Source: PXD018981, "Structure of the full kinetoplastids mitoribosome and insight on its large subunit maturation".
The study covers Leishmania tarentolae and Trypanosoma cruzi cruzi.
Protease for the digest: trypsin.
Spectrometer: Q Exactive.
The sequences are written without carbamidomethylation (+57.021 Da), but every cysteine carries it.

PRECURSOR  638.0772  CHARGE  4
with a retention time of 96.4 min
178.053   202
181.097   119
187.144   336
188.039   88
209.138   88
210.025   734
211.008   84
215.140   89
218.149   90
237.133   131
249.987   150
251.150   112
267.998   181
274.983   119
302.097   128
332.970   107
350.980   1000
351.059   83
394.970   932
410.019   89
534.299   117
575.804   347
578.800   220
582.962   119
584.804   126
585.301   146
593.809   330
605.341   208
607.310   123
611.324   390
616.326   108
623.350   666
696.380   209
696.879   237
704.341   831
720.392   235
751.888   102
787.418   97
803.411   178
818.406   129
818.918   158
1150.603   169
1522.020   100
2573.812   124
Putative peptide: LHTSLAYQDEGIAPLHVPTQCAK 0.90
Mods: only the fixed ones
Chemical formula: C112H177N31O35S
Error: +2.1 ppm
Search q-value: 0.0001
Neutral mass: 2548.280 Da
Residues the ladder does not order: L1-H2, T3-A6, Y7-Q8, D9-E10, G11-I12, P14-H16, P18-C21, A22-K23
Explained peaks: 218.149 -> y2; 251.150 -> b2; 302.097 -> int DEG; 534.299 -> b5-H2O; 575.804 -> y10^2; 582.962 -> b16^3; 605.341 -> b6-H2O; 611.324 -> y11^2; 623.350 -> b6; 696.380 -> y13^2; 696.879 -> y13^2+i; 704.341 -> y6; 751.888 -> y14-H2O^2; 803.411 -> y7; 818.406 -> y15^2; 1150.603 -> y10